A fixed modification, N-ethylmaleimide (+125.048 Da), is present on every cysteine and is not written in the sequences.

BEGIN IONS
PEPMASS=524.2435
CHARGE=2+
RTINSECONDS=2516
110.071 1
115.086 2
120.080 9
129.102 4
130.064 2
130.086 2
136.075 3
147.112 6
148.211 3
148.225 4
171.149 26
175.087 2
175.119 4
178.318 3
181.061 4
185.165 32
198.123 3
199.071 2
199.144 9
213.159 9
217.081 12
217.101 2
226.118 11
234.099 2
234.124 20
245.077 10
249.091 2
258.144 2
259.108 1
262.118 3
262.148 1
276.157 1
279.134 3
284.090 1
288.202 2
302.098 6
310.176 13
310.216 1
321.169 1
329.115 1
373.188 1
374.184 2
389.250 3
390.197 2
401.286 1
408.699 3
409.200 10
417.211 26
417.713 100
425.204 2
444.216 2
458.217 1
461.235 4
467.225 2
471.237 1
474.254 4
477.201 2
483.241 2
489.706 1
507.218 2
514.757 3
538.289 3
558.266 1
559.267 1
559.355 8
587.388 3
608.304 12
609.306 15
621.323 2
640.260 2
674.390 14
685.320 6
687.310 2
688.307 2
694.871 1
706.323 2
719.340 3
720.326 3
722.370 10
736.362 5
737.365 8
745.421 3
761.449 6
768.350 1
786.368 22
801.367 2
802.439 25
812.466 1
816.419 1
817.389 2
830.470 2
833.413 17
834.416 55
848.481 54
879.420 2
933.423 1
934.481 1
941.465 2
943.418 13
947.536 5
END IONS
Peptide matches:
1. NFTM(+15.99)LDYK (prob. 90%)
Modifications: oxidation on M4
Intensity explained: 15%
Bond coverage: 7 of 7
Observed mass: 1046.472 Da
Peptide ends: one end was not made by the enzyme
Ion assignments:
y1+ 147.112
y2+ 310.176
y3+ 425.204
y4+ 538.289
y5+ 685.320
y6+ 786.368
y7++ 467.225
b2+ 262.118
y1-H2O+ 129.102
y1-NH3+ 130.086
y5-CH4SO+ 621.323
y6-CH4SO+ 722.370
y6-H2O+ 768.350
y7-H2O++ 458.217
a2+ 234.124
immonium F 120.080
immonium Y 136.075

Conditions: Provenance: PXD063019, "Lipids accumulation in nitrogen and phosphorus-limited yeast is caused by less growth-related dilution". The study's record names Yarrowia lipolytica and Rhodotorula toruloides. Recorded for this sample: strain: IFO0880; material: cells; method: label-free data-dependent acquisition, Orbitrap Fusion Lumos. Cleavage enzyme: trypsin. How were the ions fragmented? By HCD.